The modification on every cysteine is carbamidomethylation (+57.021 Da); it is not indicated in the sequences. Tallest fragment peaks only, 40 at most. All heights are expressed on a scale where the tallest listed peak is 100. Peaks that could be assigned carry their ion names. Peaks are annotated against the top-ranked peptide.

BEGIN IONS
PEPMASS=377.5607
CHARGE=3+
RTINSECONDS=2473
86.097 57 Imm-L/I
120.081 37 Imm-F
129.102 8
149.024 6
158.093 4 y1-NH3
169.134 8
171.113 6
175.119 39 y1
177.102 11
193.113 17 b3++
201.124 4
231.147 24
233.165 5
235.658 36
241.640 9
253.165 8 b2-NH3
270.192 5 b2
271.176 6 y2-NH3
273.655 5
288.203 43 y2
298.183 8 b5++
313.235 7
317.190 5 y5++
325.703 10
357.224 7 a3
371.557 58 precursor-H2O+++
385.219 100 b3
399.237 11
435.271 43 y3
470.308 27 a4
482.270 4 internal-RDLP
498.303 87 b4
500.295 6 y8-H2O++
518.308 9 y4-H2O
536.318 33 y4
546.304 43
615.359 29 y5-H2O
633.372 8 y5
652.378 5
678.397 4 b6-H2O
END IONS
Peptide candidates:
#1 LRDLPTFIR (0.99)
PTMs: none
Bond coverage: 7 of 8
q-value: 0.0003
Residues whose order the peaks leave open: L1-R2

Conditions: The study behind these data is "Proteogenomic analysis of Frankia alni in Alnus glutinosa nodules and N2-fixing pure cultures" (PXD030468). Proteogenomic comparison of the nitrogen-fixing actinobacterium Frankia alni in symbiosis (Alnus glutinosa root nodules, 21 days after inoculation) with nitrogen-replete pure cultures grown on propionate and ammonium. Proteins were quantified by spectral counting to find those more or less abundant in nodules. Conditions of this sample: organism: Frankia alni; strain: ACN14a. The protein sample was treated with trypsin for digestion. Note that the instrument was Q Exactive HF.